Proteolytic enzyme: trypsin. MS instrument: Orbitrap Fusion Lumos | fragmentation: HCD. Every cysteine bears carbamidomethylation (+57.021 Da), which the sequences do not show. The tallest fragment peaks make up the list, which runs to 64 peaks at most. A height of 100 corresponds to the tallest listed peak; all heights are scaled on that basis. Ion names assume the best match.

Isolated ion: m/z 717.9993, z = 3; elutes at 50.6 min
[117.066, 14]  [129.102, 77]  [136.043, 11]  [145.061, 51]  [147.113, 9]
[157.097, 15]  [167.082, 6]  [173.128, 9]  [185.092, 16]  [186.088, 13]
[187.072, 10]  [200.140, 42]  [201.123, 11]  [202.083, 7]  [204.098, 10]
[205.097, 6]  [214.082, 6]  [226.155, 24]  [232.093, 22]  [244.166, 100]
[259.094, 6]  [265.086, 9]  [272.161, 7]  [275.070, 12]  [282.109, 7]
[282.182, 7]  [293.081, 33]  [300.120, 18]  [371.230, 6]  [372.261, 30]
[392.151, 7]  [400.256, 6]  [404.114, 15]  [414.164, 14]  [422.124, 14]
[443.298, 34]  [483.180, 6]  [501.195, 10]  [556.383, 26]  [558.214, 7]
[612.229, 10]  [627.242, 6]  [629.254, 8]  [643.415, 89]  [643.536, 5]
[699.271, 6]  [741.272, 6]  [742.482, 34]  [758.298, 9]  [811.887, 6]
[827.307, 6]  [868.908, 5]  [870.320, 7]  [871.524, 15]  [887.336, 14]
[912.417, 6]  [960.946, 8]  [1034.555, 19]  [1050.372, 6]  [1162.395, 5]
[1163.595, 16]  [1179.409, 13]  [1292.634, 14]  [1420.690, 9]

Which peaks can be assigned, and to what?
147.113,y1
244.166,y2
372.261,y3
443.298,y4
556.383,y5
643.415,y6
742.482,y7
871.524,y8
1034.555,y9
1163.595,y10
1292.634,y11
1420.690,y13
868.908,y16^2
912.417,y17^2
960.946,y18^2
145.061,b2
232.093,b3
129.102,y1-H2O
226.155,y2-H2O
214.082,b3-H2O
627.242,b7-H2O
117.066,a2
204.098,a3
157.097,internal SP-CO
167.082,internal SP-H2O
173.128,internal SL-CO
185.092,internal SP
200.140,internal AK
201.123,internal SL
202.083,internal NS
259.094,internal EE
265.086,internal EM(+31.99)-CO
272.161,internal SLA
275.070,internal EM(+31.99)-H2O
282.109,internal PSD-H2O
293.081,internal EM(+31.99)
300.120,internal PSD
371.230,internal VSLA
392.151,internal M(+31.99)EV
400.256,internal SLAK
404.114,internal EEM(+31.99)-H2O
414.164,internal PSDN
422.124,internal EEM(+31.99)
501.195,internal PSDNS
558.214,internal PSDNSG

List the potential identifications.
SGSPSDNSGAEEM(+31.99)EVSLAKPK
ID confidence: fairly high
Could also be: none found

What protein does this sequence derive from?
RAC-alpha serine/threonine-protein kinase (AKT1, P31749), residues 122 to 142.